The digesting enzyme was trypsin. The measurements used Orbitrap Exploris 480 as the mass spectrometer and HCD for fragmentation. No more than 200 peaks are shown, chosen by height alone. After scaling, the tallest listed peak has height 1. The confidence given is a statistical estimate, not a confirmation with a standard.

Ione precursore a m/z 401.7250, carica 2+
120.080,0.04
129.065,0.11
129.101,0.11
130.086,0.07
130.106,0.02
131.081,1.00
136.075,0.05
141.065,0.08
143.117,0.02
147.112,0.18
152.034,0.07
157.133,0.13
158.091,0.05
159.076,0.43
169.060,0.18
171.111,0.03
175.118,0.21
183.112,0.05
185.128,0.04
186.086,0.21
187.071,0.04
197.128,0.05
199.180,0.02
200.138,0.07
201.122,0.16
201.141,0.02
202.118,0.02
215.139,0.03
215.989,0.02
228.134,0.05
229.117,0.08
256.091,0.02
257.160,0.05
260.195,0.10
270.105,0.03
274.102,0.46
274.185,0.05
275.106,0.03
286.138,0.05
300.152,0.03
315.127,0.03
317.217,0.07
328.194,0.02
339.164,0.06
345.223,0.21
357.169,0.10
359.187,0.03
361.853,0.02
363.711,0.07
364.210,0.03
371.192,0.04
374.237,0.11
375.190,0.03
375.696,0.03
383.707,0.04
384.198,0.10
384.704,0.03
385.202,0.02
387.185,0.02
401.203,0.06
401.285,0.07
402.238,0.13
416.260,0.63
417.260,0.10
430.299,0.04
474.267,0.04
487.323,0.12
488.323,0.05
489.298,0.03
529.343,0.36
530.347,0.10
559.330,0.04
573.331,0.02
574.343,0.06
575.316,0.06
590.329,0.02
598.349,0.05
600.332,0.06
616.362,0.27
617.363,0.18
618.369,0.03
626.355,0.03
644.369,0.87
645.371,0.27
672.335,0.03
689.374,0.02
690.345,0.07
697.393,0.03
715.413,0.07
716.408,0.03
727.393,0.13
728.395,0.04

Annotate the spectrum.
a2 at 131.081, b2-H2O at 141.065, int. AV-CO at 143.117, int. LA-CO at 157.133, y1-NH3 at 158.091, b2 at 159.076, int. AV at 171.111, y1 at 175.118, int. LA at 185.128, int. AD at 187.071, int. DL-CO at 201.122, int. DL at 229.117, b3-H2O at 256.091, y2-NH3 at 257.160, b3 at 274.102, y2 at 274.185, b3 13C at 275.106, int. ADL at 300.152, y3-NH3 at 328.194, y3 at 345.223, int. ADLA at 371.192, b4 at 387.185, y4 at 416.260, y4 13C at 417.260, y5 at 529.343, y5 13C at 530.347, y6-H2O at 626.355, y6 at 644.369, y6 13C at 645.371, y7-H2O at 697.393, y7 at 715.413

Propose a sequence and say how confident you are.
SADLAAVR - secure

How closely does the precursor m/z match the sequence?
Using the theoretical m/z of 401.7245, one obtains an error of +1.2 ppm.